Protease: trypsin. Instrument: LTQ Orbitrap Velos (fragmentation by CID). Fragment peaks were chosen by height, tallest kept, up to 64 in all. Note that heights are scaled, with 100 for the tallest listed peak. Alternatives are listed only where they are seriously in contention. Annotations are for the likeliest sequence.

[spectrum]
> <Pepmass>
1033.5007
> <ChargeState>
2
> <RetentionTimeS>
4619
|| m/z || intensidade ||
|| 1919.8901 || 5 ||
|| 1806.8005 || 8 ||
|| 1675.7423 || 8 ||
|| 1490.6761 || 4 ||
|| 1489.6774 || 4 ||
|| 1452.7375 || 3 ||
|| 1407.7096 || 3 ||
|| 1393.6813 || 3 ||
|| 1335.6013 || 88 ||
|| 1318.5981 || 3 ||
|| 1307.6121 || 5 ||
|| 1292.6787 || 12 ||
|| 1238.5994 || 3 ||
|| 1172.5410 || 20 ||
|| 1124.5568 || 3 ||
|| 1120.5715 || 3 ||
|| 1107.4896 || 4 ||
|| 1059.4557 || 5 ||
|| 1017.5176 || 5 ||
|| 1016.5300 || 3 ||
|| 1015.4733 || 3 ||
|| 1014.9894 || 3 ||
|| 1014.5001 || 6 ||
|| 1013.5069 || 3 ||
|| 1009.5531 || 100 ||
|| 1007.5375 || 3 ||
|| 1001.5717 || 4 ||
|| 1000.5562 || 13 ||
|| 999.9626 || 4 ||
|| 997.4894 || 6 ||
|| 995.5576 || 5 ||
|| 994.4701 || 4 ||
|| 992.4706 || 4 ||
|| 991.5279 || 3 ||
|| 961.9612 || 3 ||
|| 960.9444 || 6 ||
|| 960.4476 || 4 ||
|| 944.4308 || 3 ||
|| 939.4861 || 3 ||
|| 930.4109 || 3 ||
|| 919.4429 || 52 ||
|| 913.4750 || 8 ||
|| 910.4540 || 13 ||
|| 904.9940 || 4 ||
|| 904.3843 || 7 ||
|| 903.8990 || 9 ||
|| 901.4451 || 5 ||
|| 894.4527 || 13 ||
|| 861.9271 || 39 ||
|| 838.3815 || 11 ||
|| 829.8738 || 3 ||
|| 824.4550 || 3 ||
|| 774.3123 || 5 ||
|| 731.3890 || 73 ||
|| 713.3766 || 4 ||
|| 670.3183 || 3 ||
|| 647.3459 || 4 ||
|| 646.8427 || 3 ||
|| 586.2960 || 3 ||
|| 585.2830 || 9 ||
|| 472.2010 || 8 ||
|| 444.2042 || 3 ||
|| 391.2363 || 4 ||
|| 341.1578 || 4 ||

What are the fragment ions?
391.2363 is y3+ +MIK; 731.3890 is y6+ +PGW; 894.4527 is y7+ +Y; 1007.5375 is y8+ +L; 1292.6787 is y10+ +RE; 646.8427 is y10++; 1407.7096 is y11+ +D; 861.9271 is y14++ +VSE; 919.4429 is y15++ +D; 774.3123 is b7+; 930.4109 is b8+ +R; 1059.4557 is b9+ +E; 1172.5410 is b10+ +L; 1335.6013 is b11+ +Y; 1489.6774 is b13+ +PG; 1675.7423 is b14+ +W; 838.3815 is b14++; 1806.8005 is b15+ +M; 903.8990 is b15++; 1919.8901 is b16+ +I; 960.4476 is b16++; 829.8738 is b14-NH3++; 1307.6121 is a11+; 341.1578 is int. PGW; 472.2010 is int. PGWM; 585.2830 is int. PGWMI; 647.3459 is y10++ 13C; 960.9444 is b16++ 13C; 1490.6761 is b13+ 13C

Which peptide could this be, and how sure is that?
LDDVSEDRELYPGWMIK
Conf.: 99%